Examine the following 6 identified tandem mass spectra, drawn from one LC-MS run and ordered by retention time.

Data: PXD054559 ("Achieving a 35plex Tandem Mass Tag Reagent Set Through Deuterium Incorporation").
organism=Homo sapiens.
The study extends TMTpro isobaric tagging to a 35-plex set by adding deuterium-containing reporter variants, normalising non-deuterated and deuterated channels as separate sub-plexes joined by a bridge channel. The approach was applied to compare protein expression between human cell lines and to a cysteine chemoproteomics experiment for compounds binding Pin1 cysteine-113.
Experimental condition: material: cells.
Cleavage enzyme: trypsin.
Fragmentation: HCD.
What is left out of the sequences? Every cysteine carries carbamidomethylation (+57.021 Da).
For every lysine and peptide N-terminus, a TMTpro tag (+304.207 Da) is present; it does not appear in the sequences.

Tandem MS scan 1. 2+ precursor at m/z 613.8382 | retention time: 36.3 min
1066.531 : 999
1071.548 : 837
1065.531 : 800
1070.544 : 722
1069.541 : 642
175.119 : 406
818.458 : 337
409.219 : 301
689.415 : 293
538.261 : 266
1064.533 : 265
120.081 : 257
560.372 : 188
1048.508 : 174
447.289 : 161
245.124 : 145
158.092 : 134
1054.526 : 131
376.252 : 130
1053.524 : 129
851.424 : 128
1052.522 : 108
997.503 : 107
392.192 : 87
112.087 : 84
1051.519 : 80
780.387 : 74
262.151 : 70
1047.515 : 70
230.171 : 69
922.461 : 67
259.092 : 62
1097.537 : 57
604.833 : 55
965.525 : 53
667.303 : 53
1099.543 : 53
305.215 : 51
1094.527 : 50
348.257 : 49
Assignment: AALEEFSR 0.99
Matched intensity: 38%; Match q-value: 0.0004; Organism: Homo sapiens; Observed mass: 1225.662 Da
Interpreted peaks: y1 = 175.119, b5 = 818.458, y3 = 409.219, b4 = 689.415, y4 = 538.261, imm F = 120.081, b3 = 560.372, b2 = 447.289, y2-17 = 245.124, y1-17 = 158.092, b1 = 376.252, y7 = 851.424, y3-17 = 392.192, imm R-17 = 112.087, y6 = 780.387, y2 = 262.151, p-18^2 = 604.833, b6 = 965.525, y5 = 667.303, whole tag = 305.215, a1 = 348.257

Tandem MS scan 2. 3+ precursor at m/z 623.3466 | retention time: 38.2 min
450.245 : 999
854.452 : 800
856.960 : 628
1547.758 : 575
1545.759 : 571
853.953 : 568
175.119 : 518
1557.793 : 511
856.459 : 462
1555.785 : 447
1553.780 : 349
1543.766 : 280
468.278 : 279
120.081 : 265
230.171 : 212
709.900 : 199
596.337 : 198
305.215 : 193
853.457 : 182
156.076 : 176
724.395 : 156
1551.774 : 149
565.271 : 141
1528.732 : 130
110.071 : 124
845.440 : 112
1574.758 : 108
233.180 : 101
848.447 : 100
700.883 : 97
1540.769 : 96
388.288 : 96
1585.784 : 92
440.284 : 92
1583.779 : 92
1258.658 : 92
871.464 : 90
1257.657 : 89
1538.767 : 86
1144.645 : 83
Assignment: YQQFKDFQR 0.99
Matched intensity: 33%; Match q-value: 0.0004; Observed mass: 1867.018 Da
Interpreted peaks: y3 = 450.245, y1 = 175.119, b1 = 468.278, imm F = 120.081, b6^2 = 709.900, b2 = 596.337, whole tag = 305.215, b4-18 = 853.457, b3 = 724.395, y4 = 565.271, y8^2 = 700.883, a1 = 440.284, b4 = 871.464, y6 = 1144.645

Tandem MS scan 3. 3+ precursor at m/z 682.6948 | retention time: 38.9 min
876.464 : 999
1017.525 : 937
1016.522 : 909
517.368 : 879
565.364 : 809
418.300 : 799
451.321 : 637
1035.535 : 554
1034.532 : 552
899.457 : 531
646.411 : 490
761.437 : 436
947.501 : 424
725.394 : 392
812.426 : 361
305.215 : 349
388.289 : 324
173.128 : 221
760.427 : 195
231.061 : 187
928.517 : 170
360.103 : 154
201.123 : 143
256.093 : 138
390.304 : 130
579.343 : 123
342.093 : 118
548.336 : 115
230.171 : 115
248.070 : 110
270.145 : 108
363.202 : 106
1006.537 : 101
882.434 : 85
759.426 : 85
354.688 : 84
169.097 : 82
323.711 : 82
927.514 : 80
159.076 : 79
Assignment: IVEDDASISSCNK 0.99
Matched intensity: 89%; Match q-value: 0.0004; Organism: Homo sapiens; Observed mass: 2045.063 Da
Interpreted peaks: b5 = 876.464, b7-18 13C = 1017.525, b7-18 = 1016.522, b2 = 517.368, y2 = 565.364, b1 = 418.300, y1 = 451.321, b7 13C = 1035.535, b7 = 1034.532, y5 = 899.457, b3 = 646.411, b4 = 761.437, b6 = 947.501, y3 = 725.394, y4 = 812.426, whole tag = 305.215, int SI-28 = 173.128, int DD = 231.061, int EDD = 360.103, int SI = 201.123, a1 = 390.304, int EDD-18 = 342.093, y2-17 = 548.336, int SC = 248.070, y3^2 = 363.202, a7 = 1006.537, y5-17 = 882.434, y3-17^2 = 354.688, int AS = 159.076

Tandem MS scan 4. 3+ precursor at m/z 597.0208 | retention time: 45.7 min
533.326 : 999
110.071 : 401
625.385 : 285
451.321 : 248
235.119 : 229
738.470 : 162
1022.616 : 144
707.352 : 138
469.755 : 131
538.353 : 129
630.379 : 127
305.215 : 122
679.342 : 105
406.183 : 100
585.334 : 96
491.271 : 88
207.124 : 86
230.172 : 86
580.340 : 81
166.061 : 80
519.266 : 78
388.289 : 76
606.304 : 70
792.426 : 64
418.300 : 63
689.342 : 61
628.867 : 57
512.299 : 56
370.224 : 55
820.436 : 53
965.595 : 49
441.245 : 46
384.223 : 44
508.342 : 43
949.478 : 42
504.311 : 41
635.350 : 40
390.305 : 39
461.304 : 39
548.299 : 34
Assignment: LDPHGGGLLSSK 0.99
Matched intensity: 74%; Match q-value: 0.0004; Organism: Homo sapiens; Observed mass: 1788.041 Da
Interpreted peaks: b2 = 533.326, imm H = 110.071, y3 = 625.385, y1 = 451.321, int PH = 235.119, y4 = 738.470, y8 = 1022.616, b7^2 = 469.755, y2 = 538.353, b3 = 630.379, whole tag = 305.215, int PHGGG = 406.183, int PH-28 = 207.124, y9^2 = 580.340, int PHGGGL = 519.266, b1 = 418.300, y10^2 = 628.867, y7 = 965.595, b6^2 = 441.245, b4^2 = 384.223, a1 = 390.305

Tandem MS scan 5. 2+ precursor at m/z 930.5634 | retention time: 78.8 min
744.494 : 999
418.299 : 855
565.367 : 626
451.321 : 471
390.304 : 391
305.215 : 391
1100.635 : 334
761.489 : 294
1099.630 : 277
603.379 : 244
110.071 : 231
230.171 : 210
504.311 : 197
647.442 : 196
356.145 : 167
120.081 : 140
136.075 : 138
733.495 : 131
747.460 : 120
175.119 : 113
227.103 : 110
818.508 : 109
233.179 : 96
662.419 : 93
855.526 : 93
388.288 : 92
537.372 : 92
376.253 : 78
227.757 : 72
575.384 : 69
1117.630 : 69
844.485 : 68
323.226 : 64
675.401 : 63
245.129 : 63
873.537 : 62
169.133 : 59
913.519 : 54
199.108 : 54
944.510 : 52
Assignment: IFPVPEEPPVK 0.99
Matched intensity: 73%; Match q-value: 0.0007; Organism: Homo sapiens; Observed mass: 1859.112 Da
Interpreted peaks: y4 = 744.494, b1 = 418.299, b2 = 565.367, y1 = 451.321, a1 = 390.304, whole tag = 305.215, y7 13C = 1100.635, b4 = 761.489, y7 = 1099.630, y3 = 647.442, int PEE = 356.145, imm F = 120.081, a4 = 733.495, int PE = 227.103, b3 = 662.419, y5-18 = 855.526, a2 = 537.372, int FP = 245.129, y5 = 873.537, int PE-28 = 199.108

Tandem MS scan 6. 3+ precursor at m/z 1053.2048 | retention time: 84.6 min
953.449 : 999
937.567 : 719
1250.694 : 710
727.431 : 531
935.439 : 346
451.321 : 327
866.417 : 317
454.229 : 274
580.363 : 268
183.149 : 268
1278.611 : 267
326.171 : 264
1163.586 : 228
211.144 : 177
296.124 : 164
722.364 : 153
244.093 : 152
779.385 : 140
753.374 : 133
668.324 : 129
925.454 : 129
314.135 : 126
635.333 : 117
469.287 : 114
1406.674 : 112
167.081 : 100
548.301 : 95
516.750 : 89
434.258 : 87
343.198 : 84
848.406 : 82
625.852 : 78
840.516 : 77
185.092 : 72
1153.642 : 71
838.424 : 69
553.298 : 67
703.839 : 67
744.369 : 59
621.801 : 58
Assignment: ENSSGSSPLDQVDSSLPSEPIFEK 0.99
Matched intensity: 94%; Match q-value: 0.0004; Organism: Homo sapiens; Observed mass: 3156.593 Da
Interpreted peaks: b7 = 953.449, y5 = 937.567, y8 = 1250.694, y3 = 727.431, b7-18 = 935.439, y1 = 451.321, b6 = 866.417, int PLDQ = 454.229, y2 = 580.363, int PL-28 = 183.149, b10 = 1278.611, int PLD = 326.171, b9 = 1163.586, int PL = 211.144, int PSE-18 = 296.124, b4 = 722.364, int DQ = 244.093, b5 = 779.385, int PLDQVD = 668.324, a7 = 925.454, int PSE = 314.135, b3 = 635.333, y5^2 = 469.287, b11 = 1406.674, int SP-18 = 167.081, b2 = 548.301, b1 = 434.258, b6-18 = 848.406, y8^2 = 625.852, y4 = 840.516, int SP = 185.092, y7 = 1153.642, a6 = 838.424, int PLDQV = 553.298